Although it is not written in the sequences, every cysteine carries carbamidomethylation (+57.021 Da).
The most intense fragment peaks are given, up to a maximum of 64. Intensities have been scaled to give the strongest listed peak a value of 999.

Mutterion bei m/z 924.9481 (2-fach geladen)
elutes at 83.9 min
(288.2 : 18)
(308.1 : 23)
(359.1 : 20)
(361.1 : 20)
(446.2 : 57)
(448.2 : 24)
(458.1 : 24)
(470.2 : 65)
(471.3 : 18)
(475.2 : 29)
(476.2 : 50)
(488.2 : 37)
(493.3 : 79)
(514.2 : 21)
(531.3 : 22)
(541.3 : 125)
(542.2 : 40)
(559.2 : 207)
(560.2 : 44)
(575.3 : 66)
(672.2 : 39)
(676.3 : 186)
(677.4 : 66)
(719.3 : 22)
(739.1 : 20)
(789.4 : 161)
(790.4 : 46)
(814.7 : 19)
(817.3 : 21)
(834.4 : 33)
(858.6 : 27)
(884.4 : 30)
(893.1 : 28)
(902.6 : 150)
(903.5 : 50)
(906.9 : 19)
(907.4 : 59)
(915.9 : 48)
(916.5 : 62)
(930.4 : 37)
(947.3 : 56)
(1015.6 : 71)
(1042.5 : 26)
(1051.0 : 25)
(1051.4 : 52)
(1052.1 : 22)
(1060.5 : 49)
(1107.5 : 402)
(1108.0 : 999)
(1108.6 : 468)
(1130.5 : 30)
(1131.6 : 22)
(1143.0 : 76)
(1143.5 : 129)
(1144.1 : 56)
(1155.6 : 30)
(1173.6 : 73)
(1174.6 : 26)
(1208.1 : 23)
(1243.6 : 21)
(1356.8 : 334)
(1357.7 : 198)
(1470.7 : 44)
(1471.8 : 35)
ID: YGSANPEDILLTENQGK
Match confidence: secure
Chemical formula: C79H125N21O30; Calculated mass: 1847.8901 Da; Explained intensity: 40%; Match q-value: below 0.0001; Measured neutral mass: 1847.882 Da; Order not fixed by the main ion series: Y1-S3, P6-E7, N14-K17
Labelled peaks: y4 at 446.2; y5 at 575.3; y6 at 676.3; y7 at 789.4; y8 at 902.6; y9 at 1015.6; y10 at 1130.5; y12 at 1356.8; y13 at 1470.7; b3 at 308.1; b5 at 493.3; b7 at 719.3; b8 at 834.4; b9 at 947.3; b10 at 1060.5; b11 at 1173.6; y8-H2O at 884.4; b4-H2O at 361.1; b5-H2O at 475.2; b5-NH3 at 476.2; b8-NH3 at 817.3; b9-NH3 at 930.4; b10-H2O at 1042.5; b11-H2O at 1155.6; p-H2O 2+ at 915.9; y6 isotope at 677.4; y7 isotope at 790.4; y8 isotope at 903.5; y10 isotope at 1131.6; b11 isotope at 1174.6; y12 isotope at 1357.7; y13 isotope at 1471.8

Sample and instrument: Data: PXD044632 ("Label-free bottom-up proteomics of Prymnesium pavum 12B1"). This one is from Prymnesium parvum. Protease used: trypsin. Spectra from Orbitrap Fusion, fragmentation method CID. Low-resolution MS/MS; allow 0.5 m/z on fragment masses.